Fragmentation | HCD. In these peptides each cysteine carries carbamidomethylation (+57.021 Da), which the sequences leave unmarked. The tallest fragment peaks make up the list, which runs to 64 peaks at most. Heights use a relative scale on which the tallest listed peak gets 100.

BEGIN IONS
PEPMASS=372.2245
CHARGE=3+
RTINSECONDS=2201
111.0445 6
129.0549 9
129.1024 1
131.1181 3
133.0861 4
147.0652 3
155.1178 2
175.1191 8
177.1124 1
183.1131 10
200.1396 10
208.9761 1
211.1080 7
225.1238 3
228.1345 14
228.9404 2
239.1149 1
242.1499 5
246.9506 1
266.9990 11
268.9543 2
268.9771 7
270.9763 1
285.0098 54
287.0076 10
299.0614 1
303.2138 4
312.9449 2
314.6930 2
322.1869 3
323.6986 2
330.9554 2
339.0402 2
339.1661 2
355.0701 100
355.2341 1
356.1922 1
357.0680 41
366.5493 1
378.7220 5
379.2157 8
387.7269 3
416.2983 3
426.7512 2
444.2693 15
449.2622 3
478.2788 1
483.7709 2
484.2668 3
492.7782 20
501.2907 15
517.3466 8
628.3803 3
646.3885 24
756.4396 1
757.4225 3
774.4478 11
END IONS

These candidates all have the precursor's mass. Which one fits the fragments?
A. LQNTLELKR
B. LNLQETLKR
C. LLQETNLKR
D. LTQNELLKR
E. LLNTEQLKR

B
Matches (b and y ions) = 6 for A, 11 for B, 5 for C, 4 for D and 6 for E.

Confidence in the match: 99%
Annotated peaks: 175.12 (y1), 303.21 (y2), 416.30 (y3), 517.35 (y4), 646.39 (y5), 323.70 (y5++), 774.45 (y6), 387.73 (y6++), 444.27 (y7++), 501.29 (y8++), 228.13 (b2), 628.38 (y5-H2O), 314.69 (y5-H2O++), 756.44 (y6-H2O), 757.42 (y6-NH3), 378.72 (y6-H2O++), 379.22 (y6-NH3++), 492.78 (y8-NH3++), 211.11 (b2-NH3), 200.14 (a2), 366.55 (precursor-NH3+++), 356.19 (int. NLQ)